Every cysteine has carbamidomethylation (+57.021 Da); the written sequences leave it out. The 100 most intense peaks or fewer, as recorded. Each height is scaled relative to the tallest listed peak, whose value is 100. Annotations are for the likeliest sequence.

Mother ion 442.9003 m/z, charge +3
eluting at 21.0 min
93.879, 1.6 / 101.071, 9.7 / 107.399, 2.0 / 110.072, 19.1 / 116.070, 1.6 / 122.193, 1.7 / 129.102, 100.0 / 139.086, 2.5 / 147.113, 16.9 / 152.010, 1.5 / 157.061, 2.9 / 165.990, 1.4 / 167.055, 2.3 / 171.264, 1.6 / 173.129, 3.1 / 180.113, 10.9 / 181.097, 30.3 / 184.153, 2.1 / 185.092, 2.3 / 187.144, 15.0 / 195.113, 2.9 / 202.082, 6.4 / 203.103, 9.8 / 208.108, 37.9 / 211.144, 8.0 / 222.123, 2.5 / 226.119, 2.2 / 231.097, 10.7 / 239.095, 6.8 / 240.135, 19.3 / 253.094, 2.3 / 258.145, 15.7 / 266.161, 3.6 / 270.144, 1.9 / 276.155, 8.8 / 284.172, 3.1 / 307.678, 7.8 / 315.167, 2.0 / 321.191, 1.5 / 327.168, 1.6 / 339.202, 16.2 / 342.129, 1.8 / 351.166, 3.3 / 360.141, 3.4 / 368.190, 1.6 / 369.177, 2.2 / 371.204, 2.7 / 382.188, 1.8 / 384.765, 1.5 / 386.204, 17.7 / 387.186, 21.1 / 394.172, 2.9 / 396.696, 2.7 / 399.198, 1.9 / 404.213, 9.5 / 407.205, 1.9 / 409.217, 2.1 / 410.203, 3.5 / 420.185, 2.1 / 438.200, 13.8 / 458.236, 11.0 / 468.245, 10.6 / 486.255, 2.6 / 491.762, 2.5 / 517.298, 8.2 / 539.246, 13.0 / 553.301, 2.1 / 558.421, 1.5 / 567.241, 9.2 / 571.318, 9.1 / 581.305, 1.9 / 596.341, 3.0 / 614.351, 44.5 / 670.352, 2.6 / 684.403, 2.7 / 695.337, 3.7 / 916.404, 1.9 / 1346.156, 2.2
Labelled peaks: a1 at 101.071 | y1-H2O at 129.102 | y1 at 147.113 | b2-H2O at 208.108 | b2 at 226.119 | y2-H2O at 258.145 | y2 at 276.155 | y5 2+ at 307.678 | b3 at 327.168 | PIQ internal at 339.202 | TEE-H2O internal at 342.129 | TEE internal at 360.141 | y3-H2O at 386.204 | y3-NH3 at 387.186 | b7-H2O 2+ at 396.696 | y3 at 404.213 | b4-H2O at 438.200 | PIQE internal at 468.245 | y8-H2O 2+ at 491.762 | y4 at 517.298 | b5-H2O at 567.241 | y5-H2O at 596.341 | y5 at 614.351 | b6-H2O at 695.337
Candidate sequences:
1. QPTEEKPIQEK [0.99]
Modified residues: none
Chemical formula: C57H95N15O21
Calculated monoisotopic mass: 1325.6827 Da
Error: -2.7 ppm
Share of listed intensity explained: 59%
Bond coverage: 7 of 10
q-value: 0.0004
Protein: Ribosome biogenesis protein 15 (NOP15, P53927)
Species: Saccharomyces cerevisiae
Stretches of unproven order: Q1-P2, E4-K6

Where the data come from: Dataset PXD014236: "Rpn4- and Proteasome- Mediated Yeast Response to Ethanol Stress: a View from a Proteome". The sample was taken from Saccharomyces cerevisiae. Baker's yeast strains (wild type, RPN4 deletion, and reduced-proteasome PRE1 promoter mutant) were exposed briefly to ethanol. The proteomes were compared to see how the ubiquitin-proteasome system and Rpn4 shape the ethanol stress response. Experimental condition: medium: YPD. Protein cleavage by trypsin. Data acquired on Q Exactive HF.